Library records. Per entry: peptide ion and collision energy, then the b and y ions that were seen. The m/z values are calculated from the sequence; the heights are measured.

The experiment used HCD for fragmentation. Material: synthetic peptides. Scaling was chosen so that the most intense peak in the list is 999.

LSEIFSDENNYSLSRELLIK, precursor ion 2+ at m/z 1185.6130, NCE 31
147.113 276 y(1)
201.123 207 b(2)
260.197 341 y(2)
330.166 999 b(3)
373.281 199 y(3)
443.250 304 b(4)
486.365 102 y(4)
590.318 73 b(5)
615.408 41 y(5)
725.407 37 y(12)++
771.509 71 y(6)
789.928 109 y(13)++
792.377 55 b(7)
847.441 28 y(14)++
858.541 233 y(7)
890.957 115 y(15)++
921.420 37 b(8)
942.934 83 b(16)++
964.492 224 y(16)++
971.625 102 y(8)
999.476 36 b(17)++
1021.034 139 y(17)++
1035.463 25 b(9)
1056.018 35 b(18)++
1058.657 306 y(9)
1085.555 40 y(18)++
1129.071 59 y(19)++
1221.720 170 y(10)
1312.569 25 b(11)
1335.763 123 y(11)
1449.806 184 y(12)
1578.849 188 y(13)
1693.875 157 y(14)
1780.908 282 y(15)
1884.861 26 b(16)
1927.976 185 y(16)
1997.945 31 b(17)

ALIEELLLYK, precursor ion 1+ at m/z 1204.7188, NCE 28
147.113 12 y(1)
185.128 11 b(2)
298.213 50 b(3)
310.176 48 y(2)
423.260 128 y(3)
427.255 63 b(4)
536.344 215 y(4)
556.298 395 b(5)
649.428 141 y(5)
669.382 998 b(6)
778.471 90 y(6)
782.466 999 b(7)
895.550 363 b(8)
907.513 65 y(7)
1020.598 26 y(8)
1058.613 102 b(9)

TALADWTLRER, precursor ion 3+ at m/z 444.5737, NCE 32
173.092 210 b(2)
175.119 97 y(1)
286.176 19 b(3)
287.177 9 y(4)++
304.162 9 y(2)
337.701 8 y(5)++
430.741 376 y(6)++
488.254 134 y(7)++
523.773 519 y(8)++
573.347 8 y(4)
580.315 999 y(9)++
615.833 286 y(10)++
674.394 11 y(5)
860.474 6 y(6)
872.451 11 b(8)